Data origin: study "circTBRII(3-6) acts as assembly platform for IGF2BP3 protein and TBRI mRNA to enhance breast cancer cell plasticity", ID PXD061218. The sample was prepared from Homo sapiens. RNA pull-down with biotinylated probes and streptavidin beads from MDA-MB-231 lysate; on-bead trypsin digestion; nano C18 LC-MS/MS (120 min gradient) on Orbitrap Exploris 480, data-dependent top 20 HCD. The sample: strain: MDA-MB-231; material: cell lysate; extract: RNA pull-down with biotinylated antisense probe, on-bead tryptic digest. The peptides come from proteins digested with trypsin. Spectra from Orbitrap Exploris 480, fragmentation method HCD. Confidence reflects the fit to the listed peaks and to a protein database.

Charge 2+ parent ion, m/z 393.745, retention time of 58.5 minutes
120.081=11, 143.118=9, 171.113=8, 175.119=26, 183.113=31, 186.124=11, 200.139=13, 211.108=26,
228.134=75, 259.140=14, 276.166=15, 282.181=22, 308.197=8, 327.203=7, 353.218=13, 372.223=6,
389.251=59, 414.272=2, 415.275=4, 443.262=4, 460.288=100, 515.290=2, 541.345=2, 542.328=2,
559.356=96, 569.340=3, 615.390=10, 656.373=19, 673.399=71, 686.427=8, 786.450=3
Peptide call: LNVAITR (low); or LNVALTR (low)
Measured neutral mass: 785.475 Da
Identified fragments (best match): 175.119 y1, 276.166 y2, 389.251 y3, 460.288 y4, 559.356 y5, 673.399 y6, 228.134 b2, 327.203 b3, 259.140 y2-17, 372.223 y3-17, 443.262 y4-17, 541.345 y5-18, 542.328 y5-17, 656.373 y6-17, 211.108 b2-17, 200.139 a2, 143.118 int. VA-28, 171.113 int. VA